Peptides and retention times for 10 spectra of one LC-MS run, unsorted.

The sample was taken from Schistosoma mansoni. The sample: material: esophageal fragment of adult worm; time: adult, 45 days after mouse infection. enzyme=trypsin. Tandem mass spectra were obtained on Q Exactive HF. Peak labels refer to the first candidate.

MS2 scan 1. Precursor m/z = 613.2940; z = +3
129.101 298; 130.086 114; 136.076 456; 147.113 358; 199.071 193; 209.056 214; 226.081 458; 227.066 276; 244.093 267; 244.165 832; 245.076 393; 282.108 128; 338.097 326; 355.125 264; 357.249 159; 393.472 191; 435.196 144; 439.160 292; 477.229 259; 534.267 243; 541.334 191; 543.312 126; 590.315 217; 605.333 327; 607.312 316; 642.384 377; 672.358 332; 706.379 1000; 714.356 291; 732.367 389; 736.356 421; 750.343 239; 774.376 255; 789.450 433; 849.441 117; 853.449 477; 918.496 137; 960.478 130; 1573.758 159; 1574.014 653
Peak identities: y1 +K at 147.113 | y4 +TND at 477.229 | y5 +L at 590.315 | y6 +C(cam) at 750.343 | b3 +YDR at 435.196 | b4 +V at 534.267 | b6 +PT at 732.367 | b8 +ID at 960.478 | y1-H2O at 129.101 | y1-NH3 at 130.086 | b6-H2O at 714.356 | Y immonium at 136.076
Peptide matches:
1) YDRVPTIDQC(cam)LTNDK (99%)
tR = 42.6 min

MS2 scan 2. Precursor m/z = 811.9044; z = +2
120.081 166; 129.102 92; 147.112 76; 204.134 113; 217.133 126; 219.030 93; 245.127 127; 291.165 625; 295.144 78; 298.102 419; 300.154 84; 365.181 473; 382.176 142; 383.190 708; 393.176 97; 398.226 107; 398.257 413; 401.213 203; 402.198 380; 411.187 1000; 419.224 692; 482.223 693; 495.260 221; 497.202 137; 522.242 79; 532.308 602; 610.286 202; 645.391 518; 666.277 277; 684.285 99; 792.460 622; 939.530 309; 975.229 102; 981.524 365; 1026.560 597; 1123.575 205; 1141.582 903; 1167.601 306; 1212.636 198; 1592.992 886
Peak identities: y1 +K at 147.112 | y2 +G at 204.134 | y3 +S at 291.165 | y4 +Q at 419.224 | y5 +I at 532.308 | y6 +L at 645.391 | y7 +F at 792.460 | y8 +F at 939.530 | y9 +S at 1026.560 | y10 +D at 1141.582 | b3 +(pyro)-QGE at 298.102 | b4 +L at 411.187 | b5 +A at 482.223 | b7 +DS at 684.285 | y1-H2O at 129.102 | y4-H2O at 401.213 | y4-NH3 at 402.198 | y10-H2O at 1123.575 | b4-H2O at 393.176 | b7-H2O at 666.277 | a4 at 383.190 | FF internal at 295.144 | GEL internal at 300.154 | SFF internal at 382.176 | SFFL internal at 495.260 | DSFF internal at 497.202 | F immonium at 120.081
Peptide matches:
1) (pyro)-QGELADSFFLIQSGK (99%)
tR = 86.0 min

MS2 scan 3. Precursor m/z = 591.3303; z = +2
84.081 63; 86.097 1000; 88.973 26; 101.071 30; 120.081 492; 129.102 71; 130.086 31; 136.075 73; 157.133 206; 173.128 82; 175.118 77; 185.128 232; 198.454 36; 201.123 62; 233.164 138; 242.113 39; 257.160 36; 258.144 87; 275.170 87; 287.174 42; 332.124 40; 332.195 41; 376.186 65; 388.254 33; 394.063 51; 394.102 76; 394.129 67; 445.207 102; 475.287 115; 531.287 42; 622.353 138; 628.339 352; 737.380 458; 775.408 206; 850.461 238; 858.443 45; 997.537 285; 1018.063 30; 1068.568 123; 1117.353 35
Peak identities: y2 +QK at 275.170 | y3 +L at 388.254 | y4 +S at 475.287 | y5 +F at 622.353 | y6 +D at 737.380 | y7 +L at 850.461 | y8 +F at 997.537 | y9 +A at 1068.568 | b2 +IA at 185.128 | b3 +F at 332.195 | y1-H2O at 129.102 | y1-NH3 at 130.086 | y2-H2O at 257.160 | y2-NH3 at 258.144 | a2 at 157.133 | SL-CO internal at 173.128 | SL internal at 201.123 | FLD internal at 376.186 | K-NH3 immonium at 84.081 | L/I immonium at 86.097 | Q immonium at 101.071 | F immonium at 120.081
Peptide matches:
1) IAFLDFSLQK (99%)
tR = 71.1 min

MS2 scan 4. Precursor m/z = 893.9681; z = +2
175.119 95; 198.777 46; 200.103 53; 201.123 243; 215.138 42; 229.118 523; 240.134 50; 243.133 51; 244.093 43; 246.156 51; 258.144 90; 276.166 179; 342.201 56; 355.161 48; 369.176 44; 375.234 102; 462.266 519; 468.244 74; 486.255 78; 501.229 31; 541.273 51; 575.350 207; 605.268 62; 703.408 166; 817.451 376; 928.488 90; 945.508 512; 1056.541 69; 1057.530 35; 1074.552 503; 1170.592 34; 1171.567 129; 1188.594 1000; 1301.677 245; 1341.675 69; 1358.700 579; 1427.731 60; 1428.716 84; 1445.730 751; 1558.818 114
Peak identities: y1 +R at 175.119 | y2 +T at 276.166 | y3 +V at 375.234 | y4 +S at 462.266 | y5 +I at 575.350 | y6 +Q at 703.408 | y7 +N at 817.451 | y8 +Q at 945.508 | y9 +E at 1074.552 | y10 +N at 1188.594 | y11 +L at 1301.677 | y12 +G at 1358.700 | y13 +S at 1445.730 | y14 +I at 1558.818 | b2 +VE at 229.118 | b3 +I at 342.201 | b5 +SG at 486.255 | y8-NH3 at 928.488 | y9-H2O at 1056.541 | y9-NH3 at 1057.530 | y10-H2O at 1170.592 | y10-NH3 at 1171.567 | y12-NH3 at 1341.675 | y13-H2O at 1427.731 | y13-NH3 at 1428.716 | b5-H2O at 468.244 | a2 at 201.123 | EI-CO internal at 215.138 | ISG-H2O internal at 240.134 | EI internal at 243.133 | NE internal at 244.093 | ISG internal at 258.144
Peptide matches:
1) VEISGLNEQNQISVTR (99%)
tR = 48.1 min

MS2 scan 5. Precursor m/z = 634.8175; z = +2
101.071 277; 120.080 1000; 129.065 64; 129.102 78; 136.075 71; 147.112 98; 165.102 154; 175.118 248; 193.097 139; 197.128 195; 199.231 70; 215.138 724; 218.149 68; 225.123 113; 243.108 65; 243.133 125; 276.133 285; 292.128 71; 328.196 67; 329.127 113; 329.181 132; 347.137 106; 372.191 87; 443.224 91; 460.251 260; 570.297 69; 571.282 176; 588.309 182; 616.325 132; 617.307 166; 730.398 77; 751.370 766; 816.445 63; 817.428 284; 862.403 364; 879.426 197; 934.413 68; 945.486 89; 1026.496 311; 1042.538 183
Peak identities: y1 +K at 147.112 | y2 +A at 218.149 | y4 +NQ at 460.251 | y5 +Q at 588.309 | y6 +Y at 751.370 | y7 +Q at 879.426 | y8 +F at 1026.496 | y9^2 +I at 570.297 | b2 +EI at 243.133 | y1-H2O at 129.102 | y3-H2O at 328.196 | y3-NH3 at 329.181 | y4-NH3 at 443.224 | y5-NH3 at 571.282 | y7-NH3 at 862.403 | b2-H2O at 225.123 | b3-H2O at 372.191 | a2 at 215.138 | QN internal at 243.108 | FQ internal at 276.133 | QY internal at 292.128 | Q immonium at 101.071 | F immonium at 120.080 | Y immonium at 136.075
Peptide matches:
1) EIFQYQNQAK (99%)
tR = 37.0 min

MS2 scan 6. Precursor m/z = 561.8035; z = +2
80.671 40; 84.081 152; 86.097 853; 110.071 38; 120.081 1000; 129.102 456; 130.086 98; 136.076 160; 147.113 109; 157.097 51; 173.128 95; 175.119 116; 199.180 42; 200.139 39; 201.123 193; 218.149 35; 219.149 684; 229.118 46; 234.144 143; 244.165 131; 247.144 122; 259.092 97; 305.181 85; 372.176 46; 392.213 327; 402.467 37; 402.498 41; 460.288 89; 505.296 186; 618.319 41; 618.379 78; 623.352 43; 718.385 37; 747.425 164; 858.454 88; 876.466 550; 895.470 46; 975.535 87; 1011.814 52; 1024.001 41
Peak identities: y1 +K at 147.113 | y2 +S at 234.144 | y3 +A at 305.181 | y4 +S at 392.213 | y5 +L at 505.296 | y6 +I at 618.379 | y7 +E at 747.425 | y8 +E at 876.466 | y9 +V at 975.535 | b2 +FV at 247.144 | b5 +EEI at 618.319 | y1-H2O at 129.102 | y1-NH3 at 130.086 | y8-H2O at 858.454 | a2 at 219.149 | LS-CO internal at 173.128 | LS internal at 201.123 | VE internal at 229.118 | EE internal at 259.092 | EEI internal at 372.176 | K-NH3 immonium at 84.081 | L/I immonium at 86.097 | F immonium at 120.081
Peptide matches:
1) FVEEILSASK (99%)
tR = 50.6 min

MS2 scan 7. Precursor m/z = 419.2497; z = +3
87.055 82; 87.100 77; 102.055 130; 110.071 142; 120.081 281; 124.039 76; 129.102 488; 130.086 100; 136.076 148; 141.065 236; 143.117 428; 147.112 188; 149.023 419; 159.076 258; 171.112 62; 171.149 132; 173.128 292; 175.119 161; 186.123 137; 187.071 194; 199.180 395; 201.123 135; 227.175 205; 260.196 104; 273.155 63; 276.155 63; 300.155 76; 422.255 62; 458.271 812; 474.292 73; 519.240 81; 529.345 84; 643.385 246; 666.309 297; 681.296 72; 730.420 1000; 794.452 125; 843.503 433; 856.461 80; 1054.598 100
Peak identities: y1 +R at 175.119 | y4 +PVS at 458.271 | y6 +GK at 643.385 | y7 +S at 730.420 | y8 +L at 843.503 | y8^2 at 422.255 | b2 +GE at 187.071 | b3 +I at 300.155 | a2 at 159.076 | SGK internal at 273.155 | E immonium at 102.055
Peptide matches:
1) GEILLSGKPVSR (99%)
tR = 34.1 min

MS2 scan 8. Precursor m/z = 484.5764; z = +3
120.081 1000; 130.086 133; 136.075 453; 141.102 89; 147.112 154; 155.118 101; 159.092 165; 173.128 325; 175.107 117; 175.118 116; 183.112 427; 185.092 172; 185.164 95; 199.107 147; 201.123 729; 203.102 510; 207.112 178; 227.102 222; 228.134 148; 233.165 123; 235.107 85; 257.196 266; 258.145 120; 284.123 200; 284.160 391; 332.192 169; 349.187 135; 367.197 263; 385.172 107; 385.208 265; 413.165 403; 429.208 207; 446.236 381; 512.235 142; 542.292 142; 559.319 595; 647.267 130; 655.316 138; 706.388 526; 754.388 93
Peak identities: y1 +K at 147.112 | y3 +GQ at 332.192 | y4 +N at 446.236 | y5 +L at 559.319 | y6 +F at 706.388 | b2 +YA at 235.107 | b6 at 647.267 | y1-NH3 at 130.086 | y2-NH3 at 258.145 | y4-NH3 at 429.208 | y5-NH3 at 542.292 | a2 at 207.112 | PE-CO internal at 199.107 | PE internal at 227.102 | LN internal at 228.134 | PEG internal at 284.123 | PEGE internal at 413.165 | PEGEV internal at 512.235 | F immonium at 120.081 | Y immonium at 136.075
Peptide matches:
1) YAPEGEVFLNGQK (99%)
tR = 45.8 min

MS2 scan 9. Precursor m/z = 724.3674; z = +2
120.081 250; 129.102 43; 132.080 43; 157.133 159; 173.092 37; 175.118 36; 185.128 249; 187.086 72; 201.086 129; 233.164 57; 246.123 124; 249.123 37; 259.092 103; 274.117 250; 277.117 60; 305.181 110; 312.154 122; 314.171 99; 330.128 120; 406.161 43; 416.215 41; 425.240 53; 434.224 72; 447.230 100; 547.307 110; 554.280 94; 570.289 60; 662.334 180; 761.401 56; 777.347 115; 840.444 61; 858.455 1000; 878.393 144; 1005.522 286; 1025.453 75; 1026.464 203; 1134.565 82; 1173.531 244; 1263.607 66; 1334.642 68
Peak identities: y3 +TGK at 305.181 | y4 +E at 434.224 | y5 +L at 547.307 | y6 +D at 662.334 | y7 +V at 761.401 | y8 +P at 858.455 | y9 +F at 1005.522 | y10 +E at 1134.565 | y11 +E at 1263.607 | y12 +A at 1334.642 | b2 +IA at 185.128 | b3 +E at 314.171 | y1-H2O at 129.102 | y4-H2O at 416.215 | y8-H2O at 840.444 | a2 at 157.133 | AE-CO internal at 173.092 | AE internal at 201.086 | EF-CO internal at 249.123 | EE internal at 259.092 | EF internal at 277.117 | PVD internal at 312.154 | AEE internal at 330.128 | EEF internal at 406.161 | PVDL internal at 425.240 | PVDLE internal at 554.280 | F immonium at 120.081
Peptide matches:
1) IAEEFPVDLETGK (99%)
tR = 56.8 min

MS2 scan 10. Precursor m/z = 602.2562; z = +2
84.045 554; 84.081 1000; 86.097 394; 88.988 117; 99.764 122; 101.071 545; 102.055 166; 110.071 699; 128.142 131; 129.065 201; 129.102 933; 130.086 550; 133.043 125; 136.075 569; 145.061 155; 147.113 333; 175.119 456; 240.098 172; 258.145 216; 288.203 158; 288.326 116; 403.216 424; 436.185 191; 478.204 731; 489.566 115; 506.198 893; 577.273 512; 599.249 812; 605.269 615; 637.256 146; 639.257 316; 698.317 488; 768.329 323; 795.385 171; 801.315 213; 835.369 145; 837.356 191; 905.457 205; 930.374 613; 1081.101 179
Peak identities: y1 +K at 147.113 | y3 +C(cam)E at 436.185 | y4 +Y at 599.249 | y5 +V at 698.317 | y6 +H at 835.369 | b2 +(pyro)-QQ at 240.098 | b4 +EH at 506.198 | b5 +V at 605.269 | b6 +Y at 768.329 | y1-H2O at 129.102 | y1-NH3 at 130.086 | y2-H2O at 258.145 | a1 at 84.045 | a4 at 478.204 | a5 at 577.273 | K-NH3 immonium at 84.081 | Q immonium at 101.071 | E immonium at 102.055 | H immonium at 110.071 | C(cam) immonium at 133.043 | Y immonium at 136.075
Peptide matches:
1) (pyro)-QQEHVYC(cam)EK (99%)
tR = 24.4 min